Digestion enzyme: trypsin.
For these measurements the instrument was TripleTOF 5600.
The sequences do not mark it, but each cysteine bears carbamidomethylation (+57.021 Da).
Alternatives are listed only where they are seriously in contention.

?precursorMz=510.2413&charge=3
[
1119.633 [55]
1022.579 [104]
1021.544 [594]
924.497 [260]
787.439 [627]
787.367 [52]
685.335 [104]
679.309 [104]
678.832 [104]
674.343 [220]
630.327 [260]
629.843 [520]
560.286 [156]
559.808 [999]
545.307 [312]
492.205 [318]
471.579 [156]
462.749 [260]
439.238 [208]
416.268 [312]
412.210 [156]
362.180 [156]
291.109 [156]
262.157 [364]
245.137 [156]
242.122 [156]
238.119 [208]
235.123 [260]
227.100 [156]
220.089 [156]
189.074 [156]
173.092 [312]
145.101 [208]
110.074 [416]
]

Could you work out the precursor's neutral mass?
With 1.00728 as the proton mass, (m/z − 1.00728) × 3 = 1527.702 Da.

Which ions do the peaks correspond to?
416.268 [y3], 545.307 [y4], 674.343 [y5], 787.439 [y6], 924.497 [y7], 462.749 [y7 2+], 1021.544 [y8], 559.808 [y9 2+], 678.832 [y11 2+], 173.092 [b2], 629.843 [y11-H3PO4 2+], 235.123 [internal PH], 110.074 [imm(H)]

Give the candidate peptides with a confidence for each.
ATS[+79.9663]APPHLEELQR - 99%

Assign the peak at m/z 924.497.
m/z 924.497: y7, the last 7 residues (HLEELQR), charge 1+.

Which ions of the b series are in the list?
b2.

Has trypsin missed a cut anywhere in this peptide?
None were missed.